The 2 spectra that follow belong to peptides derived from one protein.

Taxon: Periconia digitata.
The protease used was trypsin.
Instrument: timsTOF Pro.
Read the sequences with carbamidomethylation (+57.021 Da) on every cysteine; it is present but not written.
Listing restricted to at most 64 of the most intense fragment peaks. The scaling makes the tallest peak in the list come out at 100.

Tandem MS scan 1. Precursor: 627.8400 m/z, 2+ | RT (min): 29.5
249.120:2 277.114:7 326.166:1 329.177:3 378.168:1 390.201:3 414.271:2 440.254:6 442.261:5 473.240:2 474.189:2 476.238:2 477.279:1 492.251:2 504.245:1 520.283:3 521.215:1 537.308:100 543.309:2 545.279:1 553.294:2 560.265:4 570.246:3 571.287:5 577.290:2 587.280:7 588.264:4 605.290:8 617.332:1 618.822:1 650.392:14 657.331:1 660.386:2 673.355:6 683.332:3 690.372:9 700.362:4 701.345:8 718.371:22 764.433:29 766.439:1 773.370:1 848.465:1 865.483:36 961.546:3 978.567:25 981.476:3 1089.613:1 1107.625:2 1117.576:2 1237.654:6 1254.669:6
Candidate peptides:
* FELTNIPPAPR (0.99)
Peak identities:
- 537.308: y5
- 865.483: y8
- 764.433: y7
- 978.567: y9
- 718.371: b6
- 650.392: y6
- 690.372: a6
- 701.345: b6-NH3
- 605.290: b5
- 277.114: b2
- 587.280: b5-H2O
- 440.254: y4
- 1254.669: precursor
- 442.261: int(LTNI)
- 588.264: b5-NH3
- 700.362: b6-H2O
- 329.177: int(LTN)
- 961.546: y9-NH3
- 520.283: y5-NH3
- 390.201: b3
- 249.120: a2
- 577.290: a5
- 1107.625: y10
- 473.240: b4-H2O
- 848.465: y8-NH3
- 1089.613: y10-H2O

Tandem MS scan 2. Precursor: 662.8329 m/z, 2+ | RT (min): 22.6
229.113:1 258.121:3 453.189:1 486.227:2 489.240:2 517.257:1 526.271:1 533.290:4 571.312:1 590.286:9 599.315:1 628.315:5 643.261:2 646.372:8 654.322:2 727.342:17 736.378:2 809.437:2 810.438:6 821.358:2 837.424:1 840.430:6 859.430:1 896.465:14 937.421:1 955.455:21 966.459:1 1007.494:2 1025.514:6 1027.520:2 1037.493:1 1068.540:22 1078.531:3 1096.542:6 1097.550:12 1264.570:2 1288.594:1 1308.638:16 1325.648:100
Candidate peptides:
* EVAESYLGETVK (0.99)
Peak identities:
- 896.465: y8
- 646.372: y6
- 1096.542: y10
- 1025.514: y9
- 533.290: y5
- 1078.531: y10-H2O
- 1007.494: y9-H2O
- 809.437: y7
- 654.322: precursor-NH3^2
- 229.113: b2
Probably co-isolated: AWIDLHTEANR (2+), giving b2 258.121, y4 489.240, y5 590.286, b5 599.315, y6 727.342, b6 736.378, b7 837.424, y7 840.430, y8 955.455, b8 966.459, b9 1037.493, y9 1068.540

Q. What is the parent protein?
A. Endoplasmic reticulum chaperone BiP (PDIGIT_LOCUS5104, A0A9W4U9G3).

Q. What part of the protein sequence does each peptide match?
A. EVAESYLGETVK (176-187), FELTNIPPAPR (503-513).

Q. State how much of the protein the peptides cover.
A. That is 23 of 674 residues, so 3%.